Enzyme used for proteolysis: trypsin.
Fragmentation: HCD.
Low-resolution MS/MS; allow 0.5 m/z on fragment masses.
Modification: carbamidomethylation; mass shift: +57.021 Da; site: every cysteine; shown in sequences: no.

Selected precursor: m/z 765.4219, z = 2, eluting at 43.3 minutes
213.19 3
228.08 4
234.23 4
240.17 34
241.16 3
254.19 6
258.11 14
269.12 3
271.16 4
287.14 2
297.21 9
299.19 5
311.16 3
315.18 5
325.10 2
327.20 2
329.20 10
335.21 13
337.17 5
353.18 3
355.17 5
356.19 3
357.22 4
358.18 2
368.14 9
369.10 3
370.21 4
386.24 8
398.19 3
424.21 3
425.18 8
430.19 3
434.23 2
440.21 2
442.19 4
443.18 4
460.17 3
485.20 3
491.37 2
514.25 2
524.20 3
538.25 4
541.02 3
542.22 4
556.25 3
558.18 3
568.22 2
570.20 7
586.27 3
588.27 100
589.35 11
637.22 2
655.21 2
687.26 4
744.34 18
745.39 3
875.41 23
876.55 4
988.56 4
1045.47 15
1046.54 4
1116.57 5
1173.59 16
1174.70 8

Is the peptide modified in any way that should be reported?
Modifications to report: none.

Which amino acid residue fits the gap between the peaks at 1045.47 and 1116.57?
The spacing comes out at 71.10. That corresponds to alanine (A), residue mass 71.04.

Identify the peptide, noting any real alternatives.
{"VSAVGAGIMGVPGVTSK": "99%"}

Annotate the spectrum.
  234.23 y2
  240.17 b3-H2O
  258.11 b3
  329.20 a4
  335.21 y3
  357.22 b4
  386.24 a5
  434.23 y4
  485.20 b6
  491.37 y5
  514.25 a7
  524.20 b7-H2O
  542.22 b7
  570.20 y6-H2O
  588.27 y6
  589.35 y6+i
  687.26 y7
  744.34 y8
  745.39 y8+i
  875.41 y9
  876.55 y9+i
  988.56 y10
  1045.47 y11
  1046.54 y11+i
  1116.57 y12
  1173.59 y13
  1174.70 y13+i

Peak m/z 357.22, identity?
Identity of m/z 357.22: b4 - the first 4 residues (VSAV), charge 1+.

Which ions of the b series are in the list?
b3, b4, b6 and b7.

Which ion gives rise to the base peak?
That peak, m/z 588.27, is y6: the last 6 residues (PGVTSK), charge 1+.